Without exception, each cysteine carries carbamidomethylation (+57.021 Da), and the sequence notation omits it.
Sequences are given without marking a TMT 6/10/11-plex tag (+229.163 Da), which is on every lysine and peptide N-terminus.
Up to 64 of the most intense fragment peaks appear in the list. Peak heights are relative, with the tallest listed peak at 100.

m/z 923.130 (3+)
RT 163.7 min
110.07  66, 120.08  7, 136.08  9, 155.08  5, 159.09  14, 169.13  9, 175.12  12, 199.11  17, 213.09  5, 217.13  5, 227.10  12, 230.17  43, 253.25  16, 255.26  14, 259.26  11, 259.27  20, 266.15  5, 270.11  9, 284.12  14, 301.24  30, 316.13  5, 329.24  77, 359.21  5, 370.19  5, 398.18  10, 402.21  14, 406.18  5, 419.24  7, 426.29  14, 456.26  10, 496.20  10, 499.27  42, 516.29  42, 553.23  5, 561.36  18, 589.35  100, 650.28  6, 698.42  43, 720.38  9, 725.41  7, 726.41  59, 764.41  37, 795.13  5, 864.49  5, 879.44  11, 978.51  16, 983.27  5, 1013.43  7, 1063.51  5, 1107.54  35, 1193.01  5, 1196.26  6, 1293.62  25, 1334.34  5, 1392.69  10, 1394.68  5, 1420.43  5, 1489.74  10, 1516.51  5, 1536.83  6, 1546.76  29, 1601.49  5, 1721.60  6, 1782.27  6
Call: VPYHPEGPDGPVWEVDFTPPFR
How sure: firm, 99%
Modified residues: only the fixed ones
Formula: C129[13C]4H184N29[15N]O35
Calculated monoisotopic mass: 2766.3645 Da
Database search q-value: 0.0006
Protein match: Lysyl-tRNA synthetase, class II (MGAL_10B014535, A0A8B6DHK3)
Position in protein: 99-120
Fragment matches:
110.07  66 (Imm-H), 120.08  7 (Imm-F), 136.08  9 (Imm-Y), 155.08  5 (int. GP), 159.09  14 (Imm-W), 169.13  9 (?), 175.12  12 (y1), 199.11  17 (int. TP), 213.09  5 (int. PD), 217.13  5 (?), 227.10  12 (int. PE), 230.17  43 (whole tag), 253.25  16 (?), 255.26  14 (?), 259.26  11 (?), 259.27  20 (?), 266.15  5 (?), 270.11  9 (int. GPD), 284.12  14 (int. PEG), 301.24  30 (a1), 316.13  5 (int. WE), 329.24  77 (b1), 359.21  5 (?), 370.19  5 (?), 398.18  10 (int. PYH), 402.21  14 (y3-17), 406.18  5 (?), 419.24  7 (y3), 426.29  14 (b2), 456.26  10 (?), 496.20  10 (int. PEGPD), 499.27  42 (y4-17), 516.29  42 (y4), 553.23  5 (int. PEGPDG), 561.36  18 (a3), 589.35  100 (b3), 650.28  6 (?), 698.42  43 (a4), 720.38  9 (?), 725.41  7 (?), 726.41  59 (b4), 764.41  37 (y6), 795.13  5 (?), 864.49  5 (?), 879.44  11 (y7), 978.51  16 (y8), 983.27  5 (?), 1013.43  7 (?), 1063.51  5 (?), 1107.54  35 (y9), 1193.01  5 (?), 1196.26  6 (?), 1293.62  25 (y10), 1334.34  5 (?), 1392.69  10 (y11), 1394.68  5 (?), 1420.43  5 (?), 1489.74  10 (y12), 1516.51  5 (?), 1536.83  6 (?), 1546.76  29 (y13), 1601.49  5 (?), 1721.60  6 (?), 1782.27  6 (?)

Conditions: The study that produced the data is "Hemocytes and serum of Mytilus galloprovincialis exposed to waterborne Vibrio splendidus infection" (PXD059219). The sample derives from Mytilus galloprovincialis. Experimental condition: run type: fraction series; material: hemocytes; tmt mix: 5 control and 5 Vibrio splendidus infected pools; fraction: high pH fraction 5. The peptides result from digestion with trypsin. The instrument used was LTQ Orbitrap Elite.